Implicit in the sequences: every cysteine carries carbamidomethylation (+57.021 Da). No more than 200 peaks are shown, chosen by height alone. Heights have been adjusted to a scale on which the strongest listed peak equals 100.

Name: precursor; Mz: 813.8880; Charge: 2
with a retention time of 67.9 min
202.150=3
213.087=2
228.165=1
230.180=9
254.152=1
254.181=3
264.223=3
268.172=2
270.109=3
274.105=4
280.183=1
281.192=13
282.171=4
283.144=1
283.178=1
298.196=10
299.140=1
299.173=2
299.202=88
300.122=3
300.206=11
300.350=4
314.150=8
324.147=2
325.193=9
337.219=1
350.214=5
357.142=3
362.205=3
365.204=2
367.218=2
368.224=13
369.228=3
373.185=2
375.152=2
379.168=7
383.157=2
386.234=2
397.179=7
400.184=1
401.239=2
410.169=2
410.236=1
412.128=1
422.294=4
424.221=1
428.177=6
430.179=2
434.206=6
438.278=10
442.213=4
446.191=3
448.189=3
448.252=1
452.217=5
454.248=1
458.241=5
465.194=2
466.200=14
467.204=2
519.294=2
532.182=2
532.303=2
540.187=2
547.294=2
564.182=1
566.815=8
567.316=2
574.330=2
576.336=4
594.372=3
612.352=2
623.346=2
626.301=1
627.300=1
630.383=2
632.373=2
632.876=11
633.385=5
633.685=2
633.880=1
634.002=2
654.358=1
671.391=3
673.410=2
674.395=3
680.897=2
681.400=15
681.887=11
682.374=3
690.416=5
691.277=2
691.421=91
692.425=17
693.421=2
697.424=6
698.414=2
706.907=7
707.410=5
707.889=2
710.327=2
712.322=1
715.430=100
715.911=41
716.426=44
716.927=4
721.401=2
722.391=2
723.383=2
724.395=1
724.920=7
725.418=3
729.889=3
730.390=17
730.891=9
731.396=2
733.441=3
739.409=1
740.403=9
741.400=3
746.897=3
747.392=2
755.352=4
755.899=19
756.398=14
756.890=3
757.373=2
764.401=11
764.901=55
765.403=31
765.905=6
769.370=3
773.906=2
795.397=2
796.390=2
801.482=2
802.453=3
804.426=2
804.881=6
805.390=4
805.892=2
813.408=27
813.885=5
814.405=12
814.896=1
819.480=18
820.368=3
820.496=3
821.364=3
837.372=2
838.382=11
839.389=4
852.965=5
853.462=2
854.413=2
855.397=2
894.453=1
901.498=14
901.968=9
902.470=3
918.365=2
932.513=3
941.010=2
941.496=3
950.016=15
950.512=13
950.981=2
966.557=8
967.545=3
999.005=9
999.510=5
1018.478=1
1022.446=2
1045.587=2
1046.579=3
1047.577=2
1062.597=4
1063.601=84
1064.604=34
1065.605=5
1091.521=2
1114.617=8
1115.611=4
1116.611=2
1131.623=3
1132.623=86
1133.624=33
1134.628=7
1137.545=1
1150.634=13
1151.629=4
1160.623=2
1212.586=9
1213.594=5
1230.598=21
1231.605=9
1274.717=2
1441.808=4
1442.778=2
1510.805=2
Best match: S[Phospho]PK[Label:2H(4)]S[Phospho]PFQPGVLGSR[Label:13C(6)] [0.99]
Elemental formula: C59[13C]6H103[2H]4N19O25P2 | Monoisotopic mass: 1625.7613 Da | Error: +0.1 ppm | Share of listed intensity explained: 52% | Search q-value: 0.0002 | Stretches of unproven order: P2-K3, G9-V10, S13-R14
Explained peaks:
mz,ion
268.172,y2
325.193,y3
438.278,y4
594.372,y6
691.421,y7
819.480,y8
966.557,y9
1063.601,y10
532.303,y10²⁺
1230.598,y11
730.390,y13²⁺
397.179,b3
564.182,b4
673.410,y7-H2O
674.395,y7-NH3
802.453,y8-NH3
401.239,y8-H2O²⁺
1045.587,y10-H2O
1046.579,y10-NH3
1132.623,y11-H3PO4
1212.586,y11-H2O
566.815,y11-H3PO4²⁺
632.876,y12-H3PO4²⁺
681.400,y13-H3PO4²⁺
299.202,b3-H3PO4
379.168,b3-H2O
466.200,b4-H3PO4
710.327,b6-H3PO4
838.382,b7-H3PO4
1091.521,b10-H3PO4
764.901,p-H3PO4²⁺
804.881,p-H2O²⁺
813.885,p²⁺
230.180,PK[Label:2H(4)] internal
254.152,PGV internal
373.185,PFQ internal
412.128,S[Phospho]PF internal
540.187,S[Phospho]PFQ internal
300.206,b3-H3PO4 M+1
467.204,b4-H3PO4 M+1
567.316,y11-H3PO4²⁺ M+1
692.425,y7 M+1
730.891,y13²⁺ M+1
731.396,y13²⁺ M+2
765.403,p-H3PO4²⁺ M+1
765.905,p-H3PO4²⁺ M+2
805.390,p-H2O²⁺ M+1
805.892,p-H2O²⁺ M+2
839.389,b7-H3PO4 M+1
1047.577,y10-NH3 M+1
1064.604,y10 M+1
1065.605,y10 M+2
1133.624,y11-H3PO4 M+1
1134.628,y11-H3PO4 M+2
1213.594,y11-H2O M+1
1231.605,y11 M+1

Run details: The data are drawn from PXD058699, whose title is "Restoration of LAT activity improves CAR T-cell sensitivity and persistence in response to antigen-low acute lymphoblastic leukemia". Origin (species): Homo sapiens. The sample: strain: Jurkat (CD22BBz CAR clone) co-incubated with NALM6; material: cells; time: 15 min co-incubation; extract: phosphopeptides (TiO2 and Fe-NTA enrichment); fraction: high pH fraction 6. Proteins were cut into peptides with trypsin. Instrument: Q Exactive HF-X, HCD.